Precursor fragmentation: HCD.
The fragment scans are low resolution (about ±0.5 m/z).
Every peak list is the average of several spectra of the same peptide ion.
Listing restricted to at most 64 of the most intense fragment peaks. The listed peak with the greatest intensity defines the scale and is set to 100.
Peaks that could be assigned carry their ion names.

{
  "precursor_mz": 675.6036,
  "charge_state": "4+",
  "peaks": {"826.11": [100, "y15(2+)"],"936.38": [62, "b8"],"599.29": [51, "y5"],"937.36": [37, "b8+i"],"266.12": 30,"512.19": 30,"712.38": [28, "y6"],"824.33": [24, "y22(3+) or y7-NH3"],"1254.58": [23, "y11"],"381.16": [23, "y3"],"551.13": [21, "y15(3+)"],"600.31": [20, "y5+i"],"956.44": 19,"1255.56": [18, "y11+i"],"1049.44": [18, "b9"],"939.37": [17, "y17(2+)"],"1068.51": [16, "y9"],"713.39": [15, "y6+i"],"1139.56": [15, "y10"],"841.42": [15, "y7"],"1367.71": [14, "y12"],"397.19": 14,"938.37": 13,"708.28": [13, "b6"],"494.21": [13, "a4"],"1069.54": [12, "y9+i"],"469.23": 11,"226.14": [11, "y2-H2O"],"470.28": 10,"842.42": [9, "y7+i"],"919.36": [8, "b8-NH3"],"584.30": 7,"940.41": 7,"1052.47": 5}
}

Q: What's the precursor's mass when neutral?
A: 2698.385 Da, found by subtracting 1.00728 from the m/z and multiplying the difference by 4.

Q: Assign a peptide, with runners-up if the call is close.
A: TKEYGEDLLPSVLDALNEIAFHPK [0.99]

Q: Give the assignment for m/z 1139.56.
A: m/z 1139.56: y10, the last 10 residues (ALNEIAFHPK), charge 1+.

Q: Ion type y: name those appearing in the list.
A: y3, y5, y6, y7, y9, y10, y11, y12, y15 and y17.

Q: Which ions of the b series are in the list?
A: b6, b8 and b9.